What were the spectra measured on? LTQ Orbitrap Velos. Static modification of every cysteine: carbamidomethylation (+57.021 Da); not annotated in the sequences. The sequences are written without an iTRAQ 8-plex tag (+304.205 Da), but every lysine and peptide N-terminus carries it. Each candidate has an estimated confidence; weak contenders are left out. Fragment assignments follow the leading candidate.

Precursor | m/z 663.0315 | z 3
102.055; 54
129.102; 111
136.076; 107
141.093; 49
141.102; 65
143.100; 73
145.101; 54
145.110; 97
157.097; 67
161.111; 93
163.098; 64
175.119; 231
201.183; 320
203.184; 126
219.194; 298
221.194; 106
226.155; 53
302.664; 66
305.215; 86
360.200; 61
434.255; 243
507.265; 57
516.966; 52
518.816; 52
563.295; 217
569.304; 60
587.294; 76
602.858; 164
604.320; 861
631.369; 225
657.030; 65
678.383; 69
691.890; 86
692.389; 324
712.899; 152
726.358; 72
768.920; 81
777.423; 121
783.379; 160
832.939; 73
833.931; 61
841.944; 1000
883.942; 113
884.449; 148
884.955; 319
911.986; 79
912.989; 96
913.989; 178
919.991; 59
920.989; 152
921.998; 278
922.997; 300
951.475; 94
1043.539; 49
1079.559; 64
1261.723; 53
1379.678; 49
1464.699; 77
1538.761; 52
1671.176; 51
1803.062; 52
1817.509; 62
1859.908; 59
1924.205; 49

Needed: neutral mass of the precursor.
Mass (neutral) 1986.073 Da, computed as (m/z − 1.00728) × 3.

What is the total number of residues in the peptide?
13 residues.

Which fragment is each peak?
y1 175.119, y4 360.200, y5 507.265, y6 604.320, y6 2+ 302.664, y7 2+ 518.816, y9 2+ 602.858, y10 1261.723, y10 2+ 631.369, y11 2+ 712.899, y12 2+ 777.423, b1 434.255, b2 563.295, b3 726.358, b4 783.379, b6 951.475, b7 2+ 692.389, y6-NH3 587.294, prec-H2O 3+ 657.030, imm. E 102.055, imm. Y 136.076, whole tag 305.215

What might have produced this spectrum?
* EEYGPAKPFGGAR (confidence 99%)